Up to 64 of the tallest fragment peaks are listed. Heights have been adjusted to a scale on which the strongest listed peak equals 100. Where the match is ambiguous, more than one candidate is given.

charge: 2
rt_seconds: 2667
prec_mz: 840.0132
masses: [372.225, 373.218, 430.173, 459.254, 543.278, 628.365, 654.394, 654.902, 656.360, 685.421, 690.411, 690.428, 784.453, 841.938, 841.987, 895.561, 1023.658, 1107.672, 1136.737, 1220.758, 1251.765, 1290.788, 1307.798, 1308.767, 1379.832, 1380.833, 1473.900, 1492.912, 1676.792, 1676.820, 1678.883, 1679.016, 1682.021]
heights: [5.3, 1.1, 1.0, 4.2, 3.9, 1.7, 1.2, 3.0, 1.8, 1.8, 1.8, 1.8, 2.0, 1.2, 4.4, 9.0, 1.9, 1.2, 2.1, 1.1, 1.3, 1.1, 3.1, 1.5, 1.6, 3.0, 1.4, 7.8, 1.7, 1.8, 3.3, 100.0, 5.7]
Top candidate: SVLAGDLKPIIISPQK 99%
Elemental formula: C77H135N19O22
Calculated monoisotopic mass: 1678.0029 Da
Protein match: Thiol-activated cytolysin (D1632_06060, A0A3M7L8V3)
Location: 100-115
Species: Chryseobacterium nematophagum
Precursor neutral mass: 1678.012 Da
Order not fixed by the main ion series: S1-V2, P9-I10, P14-K16
Interpreted peaks: 372.225 y3, 459.254 y4, 543.278 b6, 628.365 a7, 654.394 b13++, 654.902 y12++, 656.360 b7, 685.421 y6, 690.411 y13++, 784.453 b8, 895.561 y8, 1023.658 y9, 1107.672 b11, 1136.737 y10, 1220.758 b12, 1251.765 y11, 1290.788 b13-NH3, 1307.798 b13, 1308.767 y12, 1379.832 y13, 1492.912 y14, 1679.016 p

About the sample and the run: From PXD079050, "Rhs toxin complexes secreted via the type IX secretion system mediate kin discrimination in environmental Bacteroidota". The sample analysed here came from Chryseobacterium nematophagum. Sample conditions: material: culture supernatant (secreted proteins); genotype: wild type; time: overnight culture; extract: TCA precipitation. Enzyme: trypsin. The measurements were made on timsTOF HT.